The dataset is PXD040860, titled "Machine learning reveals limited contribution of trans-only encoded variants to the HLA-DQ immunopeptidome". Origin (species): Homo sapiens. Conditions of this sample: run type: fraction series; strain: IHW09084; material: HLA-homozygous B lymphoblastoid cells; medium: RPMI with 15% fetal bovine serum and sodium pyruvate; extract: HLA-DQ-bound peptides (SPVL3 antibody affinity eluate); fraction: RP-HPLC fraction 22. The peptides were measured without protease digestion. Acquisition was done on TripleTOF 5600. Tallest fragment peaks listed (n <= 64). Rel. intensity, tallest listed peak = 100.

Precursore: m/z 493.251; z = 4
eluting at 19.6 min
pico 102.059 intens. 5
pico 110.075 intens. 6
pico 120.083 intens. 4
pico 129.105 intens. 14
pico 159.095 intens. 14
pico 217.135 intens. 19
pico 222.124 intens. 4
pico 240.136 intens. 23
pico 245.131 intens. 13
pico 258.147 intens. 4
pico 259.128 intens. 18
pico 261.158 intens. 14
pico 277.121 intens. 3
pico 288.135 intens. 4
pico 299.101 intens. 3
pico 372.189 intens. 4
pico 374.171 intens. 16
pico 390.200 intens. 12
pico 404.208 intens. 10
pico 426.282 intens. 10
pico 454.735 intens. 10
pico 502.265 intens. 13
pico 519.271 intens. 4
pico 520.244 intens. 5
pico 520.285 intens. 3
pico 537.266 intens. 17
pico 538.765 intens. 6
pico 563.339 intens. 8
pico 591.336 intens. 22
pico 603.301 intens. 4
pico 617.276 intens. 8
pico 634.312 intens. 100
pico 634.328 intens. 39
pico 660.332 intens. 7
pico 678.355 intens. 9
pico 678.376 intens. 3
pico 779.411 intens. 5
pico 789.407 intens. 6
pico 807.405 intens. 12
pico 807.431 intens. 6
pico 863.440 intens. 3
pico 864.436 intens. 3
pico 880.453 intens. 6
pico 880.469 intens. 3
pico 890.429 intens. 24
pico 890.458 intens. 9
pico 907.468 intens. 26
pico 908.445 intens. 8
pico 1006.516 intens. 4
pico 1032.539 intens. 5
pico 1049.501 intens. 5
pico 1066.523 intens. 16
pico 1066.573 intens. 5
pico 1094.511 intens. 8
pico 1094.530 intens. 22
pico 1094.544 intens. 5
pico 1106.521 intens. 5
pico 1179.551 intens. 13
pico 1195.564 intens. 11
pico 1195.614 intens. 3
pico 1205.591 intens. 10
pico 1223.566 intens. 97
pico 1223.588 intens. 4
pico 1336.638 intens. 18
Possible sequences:
#1 RPSLHSETWEIPFEKN: 0.99
Calculated monoisotopic mass: 1968.9694 Da | Intensity explained: 41% | Cleavages seen: 10 of 15 | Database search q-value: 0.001 | Protein match: Integrin alpha-L (ITGAL, P20701) | Location: 755-770 | Protein's organism: Homo sapiens | Measured neutral mass: 1968.975 Da | Residues the ladder does not order: R1-H5, K15-N16
Fragment ions:
pico 102.059 intens. 5 [?]
pico 110.075 intens. 6 [?]
pico 120.083 intens. 4 [imm(F)]
pico 129.105 intens. 14 [?]
pico 159.095 intens. 14 [?]
pico 217.135 intens. 19 [?]
pico 222.124 intens. 4 [?]
pico 240.136 intens. 23 [?]
pico 245.131 intens. 13 [?]
pico 258.147 intens. 4 [?]
pico 259.128 intens. 18 [?]
pico 261.158 intens. 14 [y2]
pico 277.121 intens. 3 [?]
pico 288.135 intens. 4 [?]
pico 299.101 intens. 3 [?]
pico 372.189 intens. 4 [y3-H2O]
pico 374.171 intens. 16 [int(PFE)]
pico 390.200 intens. 12 [y3]
pico 404.208 intens. 10 [b7++]
pico 426.282 intens. 10 [?]
pico 454.735 intens. 10 [b8++]
pico 502.265 intens. 13 [int(PFEK)]
pico 519.271 intens. 4 [?]
pico 520.244 intens. 5 [y4-NH3]
pico 520.285 intens. 3 [?]
pico 537.266 intens. 17 [y4]
pico 538.765 intens. 6 [b9-H2O++]
pico 563.339 intens. 8 [a5]
pico 591.336 intens. 22 [b5]
pico 603.301 intens. 4 [?]
pico 617.276 intens. 8 [?]
pico 634.312 intens. 100 [y5]
pico 634.328 intens. 39 [?]
pico 660.332 intens. 7 [b11-NH3++]
pico 678.355 intens. 9 [?]
pico 678.376 intens. 3 [b6]
pico 779.411 intens. 5 [a7]
pico 789.407 intens. 6 [b7-H2O]
pico 807.405 intens. 12 [b7]
pico 807.431 intens. 6 [?]
pico 863.440 intens. 3 [?]
pico 864.436 intens. 3 [?]
pico 880.453 intens. 6 [?]
pico 880.469 intens. 3 [a8]
pico 890.429 intens. 24 [?]
pico 890.458 intens. 9 [b8-H2O]
pico 907.468 intens. 26 [?]
pico 908.445 intens. 8 [b8]
pico 1006.516 intens. 4 [?]
pico 1032.539 intens. 5 [?]
pico 1049.501 intens. 5 [?]
pico 1066.523 intens. 16 [?]
pico 1066.573 intens. 5 [?]
pico 1094.511 intens. 8 [?]
pico 1094.530 intens. 22 [?]
pico 1094.544 intens. 5 [b9]
pico 1106.521 intens. 5 [?]
pico 1179.551 intens. 13 [?]
pico 1195.564 intens. 11 [?]
pico 1195.614 intens. 3 [?]
pico 1205.591 intens. 10 [b10-H2O]
pico 1223.566 intens. 97 [?]
pico 1223.588 intens. 4 [b10]
pico 1336.638 intens. 18 [b11]